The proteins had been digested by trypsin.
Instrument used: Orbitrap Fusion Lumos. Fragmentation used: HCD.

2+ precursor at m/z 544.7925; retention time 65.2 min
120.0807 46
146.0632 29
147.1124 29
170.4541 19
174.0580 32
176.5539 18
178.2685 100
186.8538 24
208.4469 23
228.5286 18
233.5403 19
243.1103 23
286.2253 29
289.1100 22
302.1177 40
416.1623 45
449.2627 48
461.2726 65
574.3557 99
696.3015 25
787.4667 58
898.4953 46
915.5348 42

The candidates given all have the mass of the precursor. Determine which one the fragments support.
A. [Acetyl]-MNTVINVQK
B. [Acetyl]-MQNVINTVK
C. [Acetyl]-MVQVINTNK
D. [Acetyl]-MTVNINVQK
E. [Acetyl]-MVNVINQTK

Which one? B, [Acetyl]-MQNVINTVK. The matched b and y ions number 3 for A, 8 for B, 3 for C, 3 for D and 3 for E.

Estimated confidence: confident
Annotation: 146.0632: a1, 147.1124: y1, 174.0580: b1, 243.1103: QN internal, 302.1177: b2, 416.1623: b3, 449.2627: y8-H2O^2, 461.2726: y4, 574.3557: y5, 787.4667: y7, 898.4953: y8-NH3, 915.5348: y8